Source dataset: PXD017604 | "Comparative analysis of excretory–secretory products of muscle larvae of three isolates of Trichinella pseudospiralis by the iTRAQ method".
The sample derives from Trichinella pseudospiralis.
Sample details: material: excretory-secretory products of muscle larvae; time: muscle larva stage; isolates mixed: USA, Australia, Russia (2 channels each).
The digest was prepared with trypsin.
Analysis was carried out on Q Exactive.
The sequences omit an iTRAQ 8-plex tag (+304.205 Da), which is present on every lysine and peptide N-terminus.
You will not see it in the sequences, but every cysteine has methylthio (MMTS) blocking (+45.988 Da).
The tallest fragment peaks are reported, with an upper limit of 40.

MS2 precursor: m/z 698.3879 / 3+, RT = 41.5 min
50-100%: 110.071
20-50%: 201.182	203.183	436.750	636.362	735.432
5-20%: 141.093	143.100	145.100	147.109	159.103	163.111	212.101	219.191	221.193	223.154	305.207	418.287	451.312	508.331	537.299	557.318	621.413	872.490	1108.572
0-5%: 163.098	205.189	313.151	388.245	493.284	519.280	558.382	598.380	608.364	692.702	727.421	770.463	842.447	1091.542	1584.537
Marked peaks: y1 451.312 | y2 508.331 | y3 621.413 | y7 1108.572 | b2 537.299 | b3 636.362 | b4 735.432 | b5 872.490 | b5²⁺ 436.750 | b6²⁺ 493.284 | b7²⁺ 557.318 | y7-NH3 1091.542 | b2-H2O 519.280 | a3 608.364 | p-NH3³⁺ 692.702 | immonium H 110.071
Sequences that fit:
  TMVVHIQEDDLGK [firm]
Elemental formula: C77[13C]14H153N23[15N]2O28S
Calculated monoisotopic mass: 2092.1448 Da
Precursor error: -1.4 ppm
Bond coverage: 9 of 12
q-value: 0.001
Species: Trichinella pseudospiralis
Observed mass: 2092.142 Da